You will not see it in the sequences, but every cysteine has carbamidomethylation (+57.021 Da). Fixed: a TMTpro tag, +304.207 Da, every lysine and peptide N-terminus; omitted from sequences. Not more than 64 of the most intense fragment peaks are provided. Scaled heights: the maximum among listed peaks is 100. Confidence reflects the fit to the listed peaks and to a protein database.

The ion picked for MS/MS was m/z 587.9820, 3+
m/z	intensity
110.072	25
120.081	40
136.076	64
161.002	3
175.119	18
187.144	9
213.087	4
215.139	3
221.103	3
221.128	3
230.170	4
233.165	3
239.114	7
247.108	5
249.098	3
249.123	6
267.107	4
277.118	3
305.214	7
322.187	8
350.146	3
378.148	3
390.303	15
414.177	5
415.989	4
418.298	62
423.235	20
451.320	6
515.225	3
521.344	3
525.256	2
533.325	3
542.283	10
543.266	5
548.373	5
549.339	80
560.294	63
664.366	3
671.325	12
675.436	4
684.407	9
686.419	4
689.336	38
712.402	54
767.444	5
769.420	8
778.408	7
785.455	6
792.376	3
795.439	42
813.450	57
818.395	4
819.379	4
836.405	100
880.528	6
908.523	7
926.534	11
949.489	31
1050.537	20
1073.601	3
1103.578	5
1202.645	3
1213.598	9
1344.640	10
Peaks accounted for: y1+ (175.119), y2+ (322.187), y3+ (423.235), y4+ (560.294), y5+ (689.336), y6+ (836.405), y7+ (949.489), y8+ (1050.537), y9+ (1213.598), y10+ (1344.640), b1+ (418.298), b2+ (549.339), b3+ (712.402), b4+ (813.450), b5+ (926.534), b6+ (1073.601), b7+ (1202.645), y4-H2O+ (542.283), y4-NH3+ (543.266), y5-H2O+ (671.325), y6-H2O+ (818.395), y6-NH3+ (819.379), b4-H2O+ (795.439), b5-H2O+ (908.523), a1+ (390.303), a2+ (521.344), a3+ (684.407), a4+ (785.455), int TI-CO (187.144), int TI (215.139), int HT-H2O (221.103), int TF-CO (221.128), int HT (239.114), int EH-H2O (249.098), int TF (249.123), int EH (267.107), int FE (277.118), int FEH (414.177), int FEHT (515.225), H immonium (110.072), F immonium (120.081), Y immonium (136.076), cleaved tag (305.214)
Possible sequences:
#1 IMYTIFEHTFR: 99%
Chemical formula: C77[13C]7H125N17[15N]2O20S; Theoretical neutral mass: 1760.9245 Da; Mass error: -0.2 ppm; Matched intensity: 91%; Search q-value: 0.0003; Taxon: Python bivittatus; Precursor neutral mass: 1760.924 Da; Residues the ladder does not order: none

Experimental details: Sampled organism(s): Python bivittatus. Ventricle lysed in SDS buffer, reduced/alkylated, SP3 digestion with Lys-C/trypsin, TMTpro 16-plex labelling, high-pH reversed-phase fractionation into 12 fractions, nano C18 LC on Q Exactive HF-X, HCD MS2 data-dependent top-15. Sample conditions: material: heart ventricle tissue; mixed: pooled feeding timepoints (TMT multiplex). Digest: trypsin. The measurements were made on Q Exactive HF-X. Processing: isotope clusters collapsed and converted to charge 1; other peaks left as measured.